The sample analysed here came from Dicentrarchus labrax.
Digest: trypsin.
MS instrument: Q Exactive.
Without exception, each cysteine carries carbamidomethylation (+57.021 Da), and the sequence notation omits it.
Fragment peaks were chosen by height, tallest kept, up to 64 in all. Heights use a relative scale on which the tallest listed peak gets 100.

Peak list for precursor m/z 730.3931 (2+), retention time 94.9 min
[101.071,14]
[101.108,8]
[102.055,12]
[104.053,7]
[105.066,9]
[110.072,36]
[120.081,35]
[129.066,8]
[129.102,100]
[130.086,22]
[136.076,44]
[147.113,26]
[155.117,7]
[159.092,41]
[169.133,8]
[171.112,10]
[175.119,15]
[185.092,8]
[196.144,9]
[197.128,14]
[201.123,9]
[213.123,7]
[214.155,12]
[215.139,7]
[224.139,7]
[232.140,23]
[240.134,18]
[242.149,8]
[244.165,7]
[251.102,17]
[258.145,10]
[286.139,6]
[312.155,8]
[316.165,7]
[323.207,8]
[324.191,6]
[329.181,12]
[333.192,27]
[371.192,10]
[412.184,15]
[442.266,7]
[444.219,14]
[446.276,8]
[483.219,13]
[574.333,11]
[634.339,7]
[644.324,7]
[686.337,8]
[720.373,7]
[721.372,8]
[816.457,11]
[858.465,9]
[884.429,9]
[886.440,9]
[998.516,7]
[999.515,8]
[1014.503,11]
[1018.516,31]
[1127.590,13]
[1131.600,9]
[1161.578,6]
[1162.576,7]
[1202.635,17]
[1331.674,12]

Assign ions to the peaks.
[(147.113, "y1"), (333.192, "y2"), (446.276, "y3"), (574.333, "y4"), (816.457, "y6"), (1018.516, "y8"), (1131.600, "y9"), (1202.635, "y10"), (1331.674, "y11"), (258.145, "b2"), (329.181, "b3"), (442.266, "b4"), (644.324, "b6"), (886.440, "b8"), (1014.503, "b9"), (1127.590, "b10"), (129.102, "y1-H2O"), (130.086, "y1-NH3"), (316.165, "y2-NH3"), (240.134, "b2-H2O"), (312.155, "b3-NH3"), (101.108, "a1"), (371.192, "int. LEQ"), (101.071, "imm Q"), (102.055, "imm E"), (159.092, "imm W")]

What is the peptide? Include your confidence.
KEAISDLEQLWK (prob. 0.99)

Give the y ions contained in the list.
y1, y2, y3, y4, y6, y8, y9, y10 and y11.

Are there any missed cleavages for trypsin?
The count is 1, after K1.

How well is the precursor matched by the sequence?
A theoretical m/z of 730.3932 puts the error at -0.1 ppm.